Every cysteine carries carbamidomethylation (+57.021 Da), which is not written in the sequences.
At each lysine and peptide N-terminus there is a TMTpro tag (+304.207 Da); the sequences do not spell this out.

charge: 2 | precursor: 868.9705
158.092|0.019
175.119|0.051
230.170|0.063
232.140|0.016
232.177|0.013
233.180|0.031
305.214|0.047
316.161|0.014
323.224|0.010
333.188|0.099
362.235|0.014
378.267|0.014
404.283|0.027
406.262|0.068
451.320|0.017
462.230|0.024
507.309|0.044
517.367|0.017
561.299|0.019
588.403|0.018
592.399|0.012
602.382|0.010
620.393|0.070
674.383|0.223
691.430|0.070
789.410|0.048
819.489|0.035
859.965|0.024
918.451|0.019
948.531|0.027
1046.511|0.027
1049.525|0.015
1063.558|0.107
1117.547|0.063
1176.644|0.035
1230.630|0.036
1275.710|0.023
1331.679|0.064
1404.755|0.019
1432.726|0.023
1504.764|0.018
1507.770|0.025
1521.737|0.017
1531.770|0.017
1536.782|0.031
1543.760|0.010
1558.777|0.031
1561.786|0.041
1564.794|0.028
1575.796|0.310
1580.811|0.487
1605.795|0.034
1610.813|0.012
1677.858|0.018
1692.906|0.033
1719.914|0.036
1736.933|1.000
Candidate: TTLAQEDLVETGR
Assignment confidence: high, 99%
Modified residues: only the fixed ones
Formula: C67[13C]7H126N18[15N]2O27
Theoretical neutral mass: 1735.9277 Da
Matched intensity: 63%
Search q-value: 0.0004
Precursor neutral mass: 1735.926 Da
Residues the ladder does not order: none
Ions assigned:
y1-17 158.092
y1 175.119
y2 232.140
cleaved tag 305.214
y3-17 316.161
y3 333.188
a1 378.267
b1 406.262
y4 462.230
b2 507.309
y5 561.299
a3 592.399
b3-18 602.382
b3 620.393
y6 674.383
b4 691.430
y7 789.410
b5 819.489
prec-18^2 859.965
y8 918.451
b6 948.531
y9 1046.511
b7 1063.558
y10 1117.547
b8 1176.644
y11 1230.630
b9 1275.710
y12 1331.679
b10 1404.755
prec 1736.933

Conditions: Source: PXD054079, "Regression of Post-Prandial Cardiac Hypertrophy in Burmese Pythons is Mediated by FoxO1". The sample comes from Python bivittatus. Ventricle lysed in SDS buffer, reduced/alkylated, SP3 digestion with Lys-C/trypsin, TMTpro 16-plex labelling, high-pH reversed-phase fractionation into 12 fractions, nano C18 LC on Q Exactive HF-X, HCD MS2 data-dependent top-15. Conditions of this sample: material: heart ventricle tissue; mixed: pooled feeding timepoints (TMT multiplex). Proteolysis: trypsin. Mass spectrometer: Q Exactive HF-X. Fragments with a clear isotope pattern were recalculated as singly charged ions.